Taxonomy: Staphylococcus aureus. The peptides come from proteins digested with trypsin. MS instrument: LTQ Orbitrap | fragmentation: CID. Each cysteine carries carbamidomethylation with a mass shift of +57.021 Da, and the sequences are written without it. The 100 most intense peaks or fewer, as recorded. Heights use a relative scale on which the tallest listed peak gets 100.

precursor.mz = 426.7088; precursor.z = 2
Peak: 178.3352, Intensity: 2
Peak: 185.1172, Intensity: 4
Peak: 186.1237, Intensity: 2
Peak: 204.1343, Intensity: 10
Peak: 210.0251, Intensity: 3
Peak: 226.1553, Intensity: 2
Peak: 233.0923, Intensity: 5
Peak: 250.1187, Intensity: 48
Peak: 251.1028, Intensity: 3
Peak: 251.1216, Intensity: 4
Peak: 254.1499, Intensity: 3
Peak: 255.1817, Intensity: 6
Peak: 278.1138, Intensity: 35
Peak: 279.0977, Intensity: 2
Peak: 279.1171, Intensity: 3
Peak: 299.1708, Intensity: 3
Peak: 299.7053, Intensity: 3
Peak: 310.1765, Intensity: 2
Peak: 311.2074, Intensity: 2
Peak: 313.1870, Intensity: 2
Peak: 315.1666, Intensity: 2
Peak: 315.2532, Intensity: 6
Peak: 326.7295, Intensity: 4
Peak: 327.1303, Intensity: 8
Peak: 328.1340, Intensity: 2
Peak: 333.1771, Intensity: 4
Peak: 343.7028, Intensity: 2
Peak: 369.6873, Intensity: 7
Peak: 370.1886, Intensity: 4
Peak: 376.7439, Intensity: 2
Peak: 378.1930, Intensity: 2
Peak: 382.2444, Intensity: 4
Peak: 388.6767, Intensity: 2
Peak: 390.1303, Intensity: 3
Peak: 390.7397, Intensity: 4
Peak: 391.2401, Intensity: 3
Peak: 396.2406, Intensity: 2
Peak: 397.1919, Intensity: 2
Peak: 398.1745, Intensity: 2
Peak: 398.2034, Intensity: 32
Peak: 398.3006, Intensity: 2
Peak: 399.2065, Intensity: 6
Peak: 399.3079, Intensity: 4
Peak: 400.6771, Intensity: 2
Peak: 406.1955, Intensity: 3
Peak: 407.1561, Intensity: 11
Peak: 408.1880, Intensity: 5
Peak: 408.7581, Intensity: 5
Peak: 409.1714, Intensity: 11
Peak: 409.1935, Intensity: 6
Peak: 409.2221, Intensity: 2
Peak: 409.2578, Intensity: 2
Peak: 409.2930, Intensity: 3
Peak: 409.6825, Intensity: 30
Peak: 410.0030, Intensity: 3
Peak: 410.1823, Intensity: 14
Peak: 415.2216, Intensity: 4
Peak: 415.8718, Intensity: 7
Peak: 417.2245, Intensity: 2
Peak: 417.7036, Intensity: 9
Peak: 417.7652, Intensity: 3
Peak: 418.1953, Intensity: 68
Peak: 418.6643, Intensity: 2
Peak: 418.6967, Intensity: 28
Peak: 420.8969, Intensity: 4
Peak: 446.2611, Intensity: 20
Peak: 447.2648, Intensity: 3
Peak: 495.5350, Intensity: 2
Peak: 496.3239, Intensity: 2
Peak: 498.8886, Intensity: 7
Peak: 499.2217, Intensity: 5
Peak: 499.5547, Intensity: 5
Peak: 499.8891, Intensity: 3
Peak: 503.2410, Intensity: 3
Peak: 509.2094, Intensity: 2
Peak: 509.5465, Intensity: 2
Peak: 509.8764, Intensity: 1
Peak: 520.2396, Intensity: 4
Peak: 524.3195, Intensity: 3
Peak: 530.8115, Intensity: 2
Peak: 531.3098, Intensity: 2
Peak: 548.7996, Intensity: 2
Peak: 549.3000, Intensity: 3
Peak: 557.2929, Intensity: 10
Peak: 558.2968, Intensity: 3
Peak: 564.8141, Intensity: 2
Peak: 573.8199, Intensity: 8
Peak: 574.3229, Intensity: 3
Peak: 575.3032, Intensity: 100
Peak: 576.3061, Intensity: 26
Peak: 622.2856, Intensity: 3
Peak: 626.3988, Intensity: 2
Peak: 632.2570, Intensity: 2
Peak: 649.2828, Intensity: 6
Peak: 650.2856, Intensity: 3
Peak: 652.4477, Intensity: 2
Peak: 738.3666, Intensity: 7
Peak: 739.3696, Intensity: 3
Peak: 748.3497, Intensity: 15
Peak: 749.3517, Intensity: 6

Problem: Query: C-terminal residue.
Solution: Lysine, written K.

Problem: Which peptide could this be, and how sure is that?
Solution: NYELEGK
ID confidence: fairly confident, 95%

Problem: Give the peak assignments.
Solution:
m/z 204.1343: y2
m/z 333.1771: y3
m/z 446.2611: y4
m/z 575.3032: y5
m/z 738.3666: y6
m/z 369.6873: y6++
m/z 278.1138: b2
m/z 407.1561: b3
m/z 520.2396: b4
m/z 649.2828: b5
m/z 186.1237: y2-H2O
m/z 315.1666: y3-H2O
m/z 557.2929: y5-H2O
m/z 390.1303: b3-NH3
m/z 632.2570: b5-NH3
m/z 250.1187: a2
m/z 417.7036: parent-H2O++
m/z 418.1953: parent-NH3++
m/z 406.1955: internal-YEL
m/z 251.1216: a2 13C
m/z 279.1171: b2 13C
m/z 370.1886: y6++ 13C
m/z 418.6967: parent-NH3++ 13C
m/z 447.2648: y4 13C
m/z 558.2968: y5-H2O 13C
m/z 576.3061: y5 13C
m/z 650.2856: b5 13C
m/z 739.3696: y6 13C

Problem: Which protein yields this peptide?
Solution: Keratin, type I cytoskeletal 10 (KRT10, P13645, Homo sapiens), residues 171 to 177.

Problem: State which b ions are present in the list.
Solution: b2, b3, b4 and b5.